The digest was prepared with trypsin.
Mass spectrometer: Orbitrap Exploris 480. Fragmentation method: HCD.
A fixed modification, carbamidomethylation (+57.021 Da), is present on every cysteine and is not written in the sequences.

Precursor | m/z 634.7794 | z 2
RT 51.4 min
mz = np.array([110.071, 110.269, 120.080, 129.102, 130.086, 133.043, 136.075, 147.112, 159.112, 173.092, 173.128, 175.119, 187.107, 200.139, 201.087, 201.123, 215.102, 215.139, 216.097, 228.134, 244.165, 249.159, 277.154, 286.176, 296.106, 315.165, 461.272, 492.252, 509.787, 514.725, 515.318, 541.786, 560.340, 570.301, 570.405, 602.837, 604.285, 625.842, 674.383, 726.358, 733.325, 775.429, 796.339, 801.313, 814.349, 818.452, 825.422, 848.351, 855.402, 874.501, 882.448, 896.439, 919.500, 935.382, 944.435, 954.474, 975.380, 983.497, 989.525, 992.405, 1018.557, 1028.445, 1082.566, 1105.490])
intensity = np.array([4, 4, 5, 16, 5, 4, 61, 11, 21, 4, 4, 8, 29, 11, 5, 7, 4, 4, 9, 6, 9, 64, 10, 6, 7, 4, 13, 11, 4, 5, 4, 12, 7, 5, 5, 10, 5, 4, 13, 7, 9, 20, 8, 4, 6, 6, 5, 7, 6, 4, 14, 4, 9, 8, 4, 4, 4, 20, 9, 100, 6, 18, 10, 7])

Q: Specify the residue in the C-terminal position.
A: Residue: arginine (R).

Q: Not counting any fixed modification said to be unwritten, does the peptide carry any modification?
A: Negative.

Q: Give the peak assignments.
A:
y1 +R 175.119
y4 +NWE 604.285
y5 +E 733.325
y6 +D 848.351
y7 +S 935.382
y8 +G 992.405
y9 +I 1105.490
b2 +YI 277.154
y8-NH3 975.380
a2 249.159
Imm-Y 136.075

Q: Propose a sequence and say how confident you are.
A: YIGSDENWER
Reliability: firm
Likely co-fragmented peptide: NLCHSTTVDVTNVSQVK (3+), giving y1 147.112, b2 228.134, y4 461.272, y5 560.340, y6 674.383, y7 775.429, b7 814.349, y8 874.501, y9 989.525, b9 1028.445